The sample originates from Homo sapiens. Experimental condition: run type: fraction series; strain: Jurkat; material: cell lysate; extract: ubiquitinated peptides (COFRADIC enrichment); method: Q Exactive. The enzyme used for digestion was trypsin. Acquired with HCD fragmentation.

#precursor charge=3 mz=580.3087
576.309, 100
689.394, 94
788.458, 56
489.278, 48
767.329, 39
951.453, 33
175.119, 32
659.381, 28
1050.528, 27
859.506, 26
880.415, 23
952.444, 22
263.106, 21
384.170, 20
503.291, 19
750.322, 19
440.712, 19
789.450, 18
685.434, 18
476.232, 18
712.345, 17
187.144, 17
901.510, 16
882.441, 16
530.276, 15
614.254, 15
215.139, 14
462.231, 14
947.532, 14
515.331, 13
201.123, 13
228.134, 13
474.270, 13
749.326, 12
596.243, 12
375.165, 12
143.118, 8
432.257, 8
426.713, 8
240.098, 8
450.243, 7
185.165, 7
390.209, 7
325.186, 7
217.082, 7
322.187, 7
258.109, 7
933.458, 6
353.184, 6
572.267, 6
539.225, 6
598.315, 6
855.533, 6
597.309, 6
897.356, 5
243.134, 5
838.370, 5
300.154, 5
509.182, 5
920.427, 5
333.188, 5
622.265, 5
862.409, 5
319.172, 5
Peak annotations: 175.12 is y1 +R, 333.19 is y3 +GT, 432.26 is y4 +V, 489.28 is y5 +G, 576.31 is y6 +S, 689.39 is y7 +I, 788.46 is y8 +V, 859.51 is y9 +A, 767.33 is b7, 384.17 is b7++, 880.42 is b8 +I, 440.71 is b8++, 951.45 is b9 +A, 476.23 is b9++, 1050.53 is b10 +V, 749.33 is b7-H2O, 375.17 is b7-H2O++, 862.41 is b8-H2O, 201.12 is int(IS)
Peptide call: [Acetyl]-EEHGSGKIAVISGVGTR, secure
Modified residues: acetylation on the N-terminus | Molecular formula: C73H123N23O26 | Monoisotopic mass: 1737.9010 Da | Precursor mass error: +1.9 ppm | Share of listed intensity explained: 55% | Cleavages seen: 9 of 16 | Protein: Elongator complex protein 3 (ELP3, Q9H9T3) | Location: 511-527 | Species: Homo sapiens | Precursor neutral mass: 1737.904 Da | Order not shown by the fragments: E1-K7, G15-T16